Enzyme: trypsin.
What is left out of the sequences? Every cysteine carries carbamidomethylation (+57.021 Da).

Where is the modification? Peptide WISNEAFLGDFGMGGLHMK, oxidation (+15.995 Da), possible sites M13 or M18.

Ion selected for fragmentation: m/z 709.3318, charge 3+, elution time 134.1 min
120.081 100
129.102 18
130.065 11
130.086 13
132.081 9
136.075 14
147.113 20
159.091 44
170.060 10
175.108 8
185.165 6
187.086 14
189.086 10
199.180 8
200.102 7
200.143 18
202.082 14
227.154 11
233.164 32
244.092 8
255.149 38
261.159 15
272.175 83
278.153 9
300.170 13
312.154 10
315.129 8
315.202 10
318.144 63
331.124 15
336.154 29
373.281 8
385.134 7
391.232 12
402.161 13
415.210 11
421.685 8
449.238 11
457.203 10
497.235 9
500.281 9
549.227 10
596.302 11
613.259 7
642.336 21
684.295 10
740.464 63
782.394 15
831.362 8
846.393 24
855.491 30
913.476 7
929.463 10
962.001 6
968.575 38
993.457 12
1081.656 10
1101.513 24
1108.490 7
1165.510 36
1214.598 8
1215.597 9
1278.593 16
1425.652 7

The ions y2 at 278.153, y3 at 415.210 and y6 at 642.336 fit M13 and not M18. The modification lies on M13, hence WISNEAFLGDFGM[Oxidation]GGLHMK.

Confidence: near certain, 99%
Fragment matches:
- y1, 147.11
- y2, 278.15
- y3, 415.21
- y6, 642.34
- y8, 846.39
- y9, 993.46
- y9²⁺, 497.24
- y10, 1108.49
- y11, 1165.51
- y12, 1278.59
- y13, 1425.65
- b2, 300.17
- y1-H2O, 129.10
- y1-NH3, 130.09
- y8-CH4SO, 782.39
- y9-CH4SO, 929.46
- y11-CH4SO, 1101.51
- y12-CH4SO, 1214.60
- b5-NH3, 613.26
- b6-NH3, 684.30
- b7-NH3, 831.36
- a2, 272.18
- internal-NEA, 315.13
- internal-SNE, 331.12
- internal-SNEA, 402.16
- imm(F), 120.08
- imm(W), 159.09
- y12-CH4SO isotope, 1215.60